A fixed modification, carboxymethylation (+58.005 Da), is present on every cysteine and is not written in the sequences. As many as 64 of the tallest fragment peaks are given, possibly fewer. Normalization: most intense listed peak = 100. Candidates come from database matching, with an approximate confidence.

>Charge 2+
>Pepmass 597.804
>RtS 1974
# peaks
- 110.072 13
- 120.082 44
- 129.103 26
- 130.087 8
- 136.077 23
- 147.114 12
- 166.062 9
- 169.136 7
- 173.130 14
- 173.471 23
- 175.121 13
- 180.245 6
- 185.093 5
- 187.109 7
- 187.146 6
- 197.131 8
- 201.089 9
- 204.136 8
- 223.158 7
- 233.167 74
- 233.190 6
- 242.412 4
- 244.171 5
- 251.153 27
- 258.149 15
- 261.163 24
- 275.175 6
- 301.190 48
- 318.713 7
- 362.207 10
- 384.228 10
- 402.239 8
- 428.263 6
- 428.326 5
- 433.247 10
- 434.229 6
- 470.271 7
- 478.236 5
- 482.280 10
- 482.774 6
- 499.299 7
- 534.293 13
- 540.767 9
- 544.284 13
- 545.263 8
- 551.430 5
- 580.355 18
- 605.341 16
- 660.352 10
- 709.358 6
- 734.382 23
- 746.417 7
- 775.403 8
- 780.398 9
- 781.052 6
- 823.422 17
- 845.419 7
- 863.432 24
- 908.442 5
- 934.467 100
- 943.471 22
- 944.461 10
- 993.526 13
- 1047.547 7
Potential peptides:
- FIAEEATASGAK (very strong, 99%)
Mods: none
Cleavages seen: 10 of 11
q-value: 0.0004
Source protein: Inositol monophosphatase 2 (Impa2, Q91UZ5)
Protein's organism: Mus musculus
Measured neutral mass: 1193.593 Da
Stretches of unproven order: G10-A11
What each peak is: 147.114 = y1, 275.175 = y3, 362.207 = y4, 433.247 = y5, 534.293 = y6, 605.341 = y7, 734.382 = y8, 863.432 = y9, 934.467 = y10, 1047.547 = y11, 261.163 = b2, 129.103 = y1-H2O, 130.087 = y1-NH3, 258.149 = y3-NH3, 845.419 = y9-H2O, 233.167 = a2, 120.082 = imm. F

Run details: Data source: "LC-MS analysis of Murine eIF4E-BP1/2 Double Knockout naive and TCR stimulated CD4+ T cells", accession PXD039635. Species: Mus musculus. The sample: material: CD4+ T cells. Proteins were proteolysed with trypsin. Instrument | Orbitrap Fusion.